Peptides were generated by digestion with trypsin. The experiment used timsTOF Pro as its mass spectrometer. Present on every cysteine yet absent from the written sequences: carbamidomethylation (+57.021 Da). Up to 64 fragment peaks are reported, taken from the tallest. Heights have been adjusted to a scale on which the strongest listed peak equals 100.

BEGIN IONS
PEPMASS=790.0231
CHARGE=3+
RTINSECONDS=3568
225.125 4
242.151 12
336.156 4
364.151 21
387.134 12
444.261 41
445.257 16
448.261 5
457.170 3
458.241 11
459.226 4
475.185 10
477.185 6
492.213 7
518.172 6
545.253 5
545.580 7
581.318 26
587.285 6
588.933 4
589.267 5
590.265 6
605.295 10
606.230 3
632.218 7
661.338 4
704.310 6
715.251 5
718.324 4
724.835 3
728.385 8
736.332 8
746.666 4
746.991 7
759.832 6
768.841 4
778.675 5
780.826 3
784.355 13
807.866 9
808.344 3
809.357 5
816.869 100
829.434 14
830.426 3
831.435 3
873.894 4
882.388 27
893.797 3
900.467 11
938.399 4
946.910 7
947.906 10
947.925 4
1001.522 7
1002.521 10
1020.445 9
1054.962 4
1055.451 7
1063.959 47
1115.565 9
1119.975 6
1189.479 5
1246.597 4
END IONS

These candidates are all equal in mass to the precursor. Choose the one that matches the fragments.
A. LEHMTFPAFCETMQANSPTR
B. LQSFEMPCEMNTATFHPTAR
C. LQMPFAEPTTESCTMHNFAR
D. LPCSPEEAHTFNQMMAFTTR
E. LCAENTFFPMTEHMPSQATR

B, peptide LQSFEMPCEMNTATFHPTAR. b and y ions matched in the spectrum: 0 for A, 16 for B, 2 for C, 0 for D and 1 for E.

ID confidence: very strong, 99%
Peak labels: {"y4": 444.261, "y5 +H": 581.318, "y6 +F": 728.385, "y7 +T": 829.434, "y8 +A": 900.467, "y9 +T": 1001.522, "y10 +N": 1115.565, "y11 +M": 1246.597, "y14^2 +PCE": 816.869, "y15^2 +M": 882.388, "y16^2 +E": 946.910, "y17^2 +F": 1020.445, "y18^2 +S": 1063.959, "b2 +LQ": 242.151, "b5 +SFE": 605.295, "b6 +M": 736.332, "y13-17^2": 759.832, "y14-18^2": 807.866, "y16-17^2": 938.399, "y18-18^2": 1054.962, "y18-17^2": 1055.451, "b2-17": 225.125, "b4-18": 458.241, "b4-17": 459.226, "b5-18": 587.285, "b6-18": 718.324, "precursor-17^3": 784.355, "internal SFE": 364.151, "internal PCE": 387.134, "internal QSFE": 492.213, "internal EMPC": 518.172, "internal PCEMN": 632.218}